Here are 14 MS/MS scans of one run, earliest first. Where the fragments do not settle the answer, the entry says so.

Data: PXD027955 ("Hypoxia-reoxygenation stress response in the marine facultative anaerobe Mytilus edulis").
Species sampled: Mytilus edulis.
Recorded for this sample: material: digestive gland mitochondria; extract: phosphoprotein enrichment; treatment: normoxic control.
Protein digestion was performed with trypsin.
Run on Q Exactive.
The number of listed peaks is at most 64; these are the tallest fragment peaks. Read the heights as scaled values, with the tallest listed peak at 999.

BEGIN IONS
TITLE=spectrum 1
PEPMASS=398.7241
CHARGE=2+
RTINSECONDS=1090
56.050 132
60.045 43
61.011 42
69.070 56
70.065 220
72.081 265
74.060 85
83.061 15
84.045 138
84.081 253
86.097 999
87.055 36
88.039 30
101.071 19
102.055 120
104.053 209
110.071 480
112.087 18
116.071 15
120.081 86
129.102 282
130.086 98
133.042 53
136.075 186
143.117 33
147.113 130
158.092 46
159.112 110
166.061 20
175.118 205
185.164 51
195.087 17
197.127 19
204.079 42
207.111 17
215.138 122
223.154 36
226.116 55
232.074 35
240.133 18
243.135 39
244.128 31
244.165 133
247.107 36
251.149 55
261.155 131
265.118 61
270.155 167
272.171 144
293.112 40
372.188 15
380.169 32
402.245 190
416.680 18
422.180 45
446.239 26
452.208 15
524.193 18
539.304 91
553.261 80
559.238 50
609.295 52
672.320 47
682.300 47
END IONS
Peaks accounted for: {"86.097": "immonium L/I", "110.071": "immonium H", "72.081": "immonium V", "175.118": "y1", "402.245": "y3", "270.155": "y4^2", "84.045": "immonium Q-NH3", "539.304": "y4", "158.092": "y1-NH3", "60.045": "a1", "101.071": "immonium Q", "240.133": "b3-H2O", "112.087": "immonium R-NH3"}
Proposed peptides:
1. SGIHVQR: 0.30

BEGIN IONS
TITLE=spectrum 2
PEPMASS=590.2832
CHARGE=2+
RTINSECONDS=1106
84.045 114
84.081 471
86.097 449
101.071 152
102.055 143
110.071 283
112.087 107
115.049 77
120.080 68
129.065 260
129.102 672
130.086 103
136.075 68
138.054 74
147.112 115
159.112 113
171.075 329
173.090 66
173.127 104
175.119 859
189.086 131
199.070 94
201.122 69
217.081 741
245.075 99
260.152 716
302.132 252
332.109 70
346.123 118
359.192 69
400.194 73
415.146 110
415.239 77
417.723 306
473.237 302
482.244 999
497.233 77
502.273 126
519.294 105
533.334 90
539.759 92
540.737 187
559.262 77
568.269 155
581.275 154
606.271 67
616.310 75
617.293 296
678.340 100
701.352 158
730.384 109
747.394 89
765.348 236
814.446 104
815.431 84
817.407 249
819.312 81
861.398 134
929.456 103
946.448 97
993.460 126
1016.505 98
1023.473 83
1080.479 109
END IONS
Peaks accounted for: no assignments
Proposed peptides: none found

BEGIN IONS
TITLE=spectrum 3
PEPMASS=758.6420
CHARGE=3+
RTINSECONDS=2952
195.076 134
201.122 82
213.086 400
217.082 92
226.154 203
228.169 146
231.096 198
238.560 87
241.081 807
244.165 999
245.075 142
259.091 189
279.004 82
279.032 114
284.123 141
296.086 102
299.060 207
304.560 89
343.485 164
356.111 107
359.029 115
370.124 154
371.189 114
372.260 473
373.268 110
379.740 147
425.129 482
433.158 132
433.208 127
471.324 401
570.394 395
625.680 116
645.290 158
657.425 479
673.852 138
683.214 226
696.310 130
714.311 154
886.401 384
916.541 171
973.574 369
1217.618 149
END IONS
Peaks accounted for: no assignments
Proposed peptides: not identified

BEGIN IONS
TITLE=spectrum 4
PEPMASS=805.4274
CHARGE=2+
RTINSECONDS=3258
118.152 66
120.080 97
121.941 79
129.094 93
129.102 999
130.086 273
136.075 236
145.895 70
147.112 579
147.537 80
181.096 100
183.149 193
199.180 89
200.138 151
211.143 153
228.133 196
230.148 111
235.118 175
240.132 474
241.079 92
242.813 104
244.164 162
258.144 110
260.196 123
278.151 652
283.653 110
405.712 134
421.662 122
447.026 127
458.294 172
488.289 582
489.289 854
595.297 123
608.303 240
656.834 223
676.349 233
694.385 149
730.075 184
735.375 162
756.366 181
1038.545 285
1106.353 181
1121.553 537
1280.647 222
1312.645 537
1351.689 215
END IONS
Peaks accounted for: no assignments
Proposed peptides: unidentified

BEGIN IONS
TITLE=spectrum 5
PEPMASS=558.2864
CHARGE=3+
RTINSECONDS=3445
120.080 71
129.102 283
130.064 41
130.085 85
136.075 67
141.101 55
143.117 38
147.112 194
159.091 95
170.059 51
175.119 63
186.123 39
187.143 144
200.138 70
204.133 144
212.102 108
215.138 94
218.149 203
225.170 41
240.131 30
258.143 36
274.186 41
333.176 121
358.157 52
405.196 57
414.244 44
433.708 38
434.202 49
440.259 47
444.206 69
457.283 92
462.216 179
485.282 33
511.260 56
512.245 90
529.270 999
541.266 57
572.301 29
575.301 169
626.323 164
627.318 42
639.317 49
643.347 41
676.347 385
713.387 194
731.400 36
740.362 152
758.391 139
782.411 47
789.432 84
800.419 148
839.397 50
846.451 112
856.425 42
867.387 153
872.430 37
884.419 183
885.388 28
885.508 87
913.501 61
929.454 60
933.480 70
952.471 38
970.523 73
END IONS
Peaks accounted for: no assignments
Proposed peptides: no reliable match

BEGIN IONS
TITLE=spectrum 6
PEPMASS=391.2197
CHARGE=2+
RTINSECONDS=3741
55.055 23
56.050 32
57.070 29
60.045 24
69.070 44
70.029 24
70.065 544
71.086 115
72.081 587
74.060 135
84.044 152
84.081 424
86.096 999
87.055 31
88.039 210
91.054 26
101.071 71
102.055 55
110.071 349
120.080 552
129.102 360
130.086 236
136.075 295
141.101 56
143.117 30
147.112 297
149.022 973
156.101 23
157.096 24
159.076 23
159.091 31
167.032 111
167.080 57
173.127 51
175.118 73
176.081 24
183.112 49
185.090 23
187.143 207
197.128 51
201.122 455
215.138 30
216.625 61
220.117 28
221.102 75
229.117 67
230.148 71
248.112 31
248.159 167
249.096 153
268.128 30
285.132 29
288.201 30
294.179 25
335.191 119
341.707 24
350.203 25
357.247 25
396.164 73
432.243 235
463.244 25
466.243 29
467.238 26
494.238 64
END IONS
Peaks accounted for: no assignments
Proposed peptides: no confident match

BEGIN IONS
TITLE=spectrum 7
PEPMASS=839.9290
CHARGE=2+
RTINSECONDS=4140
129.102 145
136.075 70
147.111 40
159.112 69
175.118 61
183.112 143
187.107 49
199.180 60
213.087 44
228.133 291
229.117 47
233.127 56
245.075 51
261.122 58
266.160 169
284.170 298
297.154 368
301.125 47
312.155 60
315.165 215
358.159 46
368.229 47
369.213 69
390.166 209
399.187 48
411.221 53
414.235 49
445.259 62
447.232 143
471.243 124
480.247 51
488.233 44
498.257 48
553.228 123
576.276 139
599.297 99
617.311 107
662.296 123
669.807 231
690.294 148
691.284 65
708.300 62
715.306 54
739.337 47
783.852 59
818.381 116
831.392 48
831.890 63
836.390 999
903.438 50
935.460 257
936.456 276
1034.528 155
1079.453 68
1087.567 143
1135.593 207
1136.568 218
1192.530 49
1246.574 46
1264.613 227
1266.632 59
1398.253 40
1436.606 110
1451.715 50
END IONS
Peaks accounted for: no assignments
Proposed peptides: unassigned

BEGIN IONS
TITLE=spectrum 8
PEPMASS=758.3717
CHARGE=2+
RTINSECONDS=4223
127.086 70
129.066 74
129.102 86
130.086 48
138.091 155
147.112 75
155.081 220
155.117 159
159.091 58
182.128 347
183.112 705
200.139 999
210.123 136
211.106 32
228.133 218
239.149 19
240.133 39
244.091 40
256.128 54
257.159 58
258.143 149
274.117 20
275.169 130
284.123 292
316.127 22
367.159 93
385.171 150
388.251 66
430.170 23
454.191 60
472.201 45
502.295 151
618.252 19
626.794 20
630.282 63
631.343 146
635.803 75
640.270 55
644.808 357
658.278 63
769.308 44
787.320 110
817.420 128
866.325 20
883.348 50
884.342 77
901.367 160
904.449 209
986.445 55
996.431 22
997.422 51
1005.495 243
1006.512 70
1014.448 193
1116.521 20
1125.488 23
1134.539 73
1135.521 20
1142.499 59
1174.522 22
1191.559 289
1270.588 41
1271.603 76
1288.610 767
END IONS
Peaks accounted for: no assignments
Proposed peptides: no confident match

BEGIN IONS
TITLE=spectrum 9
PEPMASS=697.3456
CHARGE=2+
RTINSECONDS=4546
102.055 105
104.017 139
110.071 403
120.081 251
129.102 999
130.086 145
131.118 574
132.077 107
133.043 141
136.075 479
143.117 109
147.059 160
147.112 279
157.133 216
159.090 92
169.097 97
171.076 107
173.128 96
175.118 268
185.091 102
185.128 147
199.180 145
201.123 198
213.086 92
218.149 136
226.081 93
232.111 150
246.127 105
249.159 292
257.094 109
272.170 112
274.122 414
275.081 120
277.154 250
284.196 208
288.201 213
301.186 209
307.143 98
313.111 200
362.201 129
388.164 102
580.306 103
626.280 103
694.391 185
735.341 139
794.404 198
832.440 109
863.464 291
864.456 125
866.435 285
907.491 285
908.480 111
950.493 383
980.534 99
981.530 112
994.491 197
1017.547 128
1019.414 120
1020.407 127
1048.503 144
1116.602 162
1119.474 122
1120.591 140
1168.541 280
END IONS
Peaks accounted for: no assignments
Proposed peptides: unknown

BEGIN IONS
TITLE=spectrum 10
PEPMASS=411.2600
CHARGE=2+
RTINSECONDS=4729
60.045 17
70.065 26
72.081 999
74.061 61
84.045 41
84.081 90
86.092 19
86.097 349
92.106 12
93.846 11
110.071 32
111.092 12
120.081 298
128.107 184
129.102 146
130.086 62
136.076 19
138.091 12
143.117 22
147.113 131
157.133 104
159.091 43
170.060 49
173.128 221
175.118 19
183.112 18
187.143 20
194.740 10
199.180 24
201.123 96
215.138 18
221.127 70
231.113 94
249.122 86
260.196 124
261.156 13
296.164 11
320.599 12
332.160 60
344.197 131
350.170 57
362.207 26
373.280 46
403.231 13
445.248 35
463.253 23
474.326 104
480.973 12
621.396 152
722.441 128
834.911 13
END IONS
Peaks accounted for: {"72.081": "immonium V", "86.097": "immonium L/I", "120.081": "immonium F", "173.128": "a2", "621.396": "y5", "129.102": "y1-H2O", "344.197": "internal-FTL-H2O", "147.113": "y1", "722.441": "y6", "260.196": "y2", "474.326": "y4", "201.123": "b2", "231.113": "internal-TF-H2O", "84.081": "immonium K-NH3", "249.122": "internal-TF", "221.127": "internal-TF-CO", "130.086": "y1-NH3", "74.061": "immonium T", "332.160": "internal-TFT-H2O", "350.170": "internal-TFT", "373.280": "y3", "362.207": "internal-FTL", "463.253": "internal-TFTL", "187.143": "internal-TL-CO", "215.138": "internal-TL", "183.112": "b2-H2O"}
Proposed peptides:
1. VTFTLLK: 0.95
Calculated mass: 820.5058 Da
Precursor mass error: -0.5 ppm
From protein: Elongation factor Tu, mitochondrial (MEDL_8704, A0A8S3QDV1)
Organism: Mytilus edulis

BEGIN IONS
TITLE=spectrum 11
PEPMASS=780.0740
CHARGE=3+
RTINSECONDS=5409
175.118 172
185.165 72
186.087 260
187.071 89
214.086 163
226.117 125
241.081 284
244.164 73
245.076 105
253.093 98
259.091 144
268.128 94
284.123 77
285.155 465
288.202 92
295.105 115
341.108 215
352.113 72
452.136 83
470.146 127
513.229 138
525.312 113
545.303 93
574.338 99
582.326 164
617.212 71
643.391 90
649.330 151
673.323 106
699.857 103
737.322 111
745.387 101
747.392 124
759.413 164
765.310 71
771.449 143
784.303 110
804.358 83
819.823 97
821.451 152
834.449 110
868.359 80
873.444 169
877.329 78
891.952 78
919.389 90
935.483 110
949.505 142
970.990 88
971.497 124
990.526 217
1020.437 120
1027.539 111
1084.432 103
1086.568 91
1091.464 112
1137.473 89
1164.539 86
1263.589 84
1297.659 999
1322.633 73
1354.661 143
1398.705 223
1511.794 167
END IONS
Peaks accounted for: no assignments
Proposed peptides: unidentified

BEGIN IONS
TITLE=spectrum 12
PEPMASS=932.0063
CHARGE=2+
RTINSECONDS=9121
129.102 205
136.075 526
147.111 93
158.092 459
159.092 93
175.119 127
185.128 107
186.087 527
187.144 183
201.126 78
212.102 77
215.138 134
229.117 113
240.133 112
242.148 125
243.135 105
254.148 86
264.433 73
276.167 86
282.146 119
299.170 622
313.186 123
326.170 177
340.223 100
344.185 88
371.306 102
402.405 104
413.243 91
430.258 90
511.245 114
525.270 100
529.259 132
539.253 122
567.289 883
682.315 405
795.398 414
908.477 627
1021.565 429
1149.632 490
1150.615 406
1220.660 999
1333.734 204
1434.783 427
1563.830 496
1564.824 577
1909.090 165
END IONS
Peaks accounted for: no assignments
Proposed peptides: not identified

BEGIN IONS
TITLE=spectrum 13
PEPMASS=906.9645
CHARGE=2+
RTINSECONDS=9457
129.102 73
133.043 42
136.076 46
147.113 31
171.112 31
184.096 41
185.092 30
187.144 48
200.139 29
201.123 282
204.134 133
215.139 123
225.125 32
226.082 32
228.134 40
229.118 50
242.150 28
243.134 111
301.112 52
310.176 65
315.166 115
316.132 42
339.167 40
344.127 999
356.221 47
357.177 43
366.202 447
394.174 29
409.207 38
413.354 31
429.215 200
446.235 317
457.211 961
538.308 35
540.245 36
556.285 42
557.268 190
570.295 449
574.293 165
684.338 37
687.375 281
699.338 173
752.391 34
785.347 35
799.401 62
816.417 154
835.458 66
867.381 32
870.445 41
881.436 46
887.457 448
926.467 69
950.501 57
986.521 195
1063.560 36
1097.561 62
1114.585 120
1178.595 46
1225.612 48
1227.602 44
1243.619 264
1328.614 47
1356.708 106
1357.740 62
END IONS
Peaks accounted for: no assignments
Proposed peptides: unknown

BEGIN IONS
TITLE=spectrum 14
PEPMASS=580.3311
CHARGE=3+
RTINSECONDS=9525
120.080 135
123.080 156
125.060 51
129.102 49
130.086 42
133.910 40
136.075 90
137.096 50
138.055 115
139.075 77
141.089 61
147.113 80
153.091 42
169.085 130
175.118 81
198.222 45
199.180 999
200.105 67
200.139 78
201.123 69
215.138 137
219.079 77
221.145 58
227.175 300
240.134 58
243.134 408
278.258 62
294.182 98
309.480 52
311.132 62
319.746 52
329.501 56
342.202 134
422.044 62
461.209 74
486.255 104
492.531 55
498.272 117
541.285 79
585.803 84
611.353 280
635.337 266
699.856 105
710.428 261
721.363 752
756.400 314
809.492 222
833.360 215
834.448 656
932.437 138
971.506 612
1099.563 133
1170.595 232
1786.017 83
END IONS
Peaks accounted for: no assignments
Proposed peptides: unidentified
Part of the spectrum fits: AM(ox)IEKDEVVVIGFFK [z=3] - y1 147.113, b2 219.079, y2 294.182, b4 461.209, y4 498.272, y5 611.353, y6 710.428, y7 809.492, b8 932.437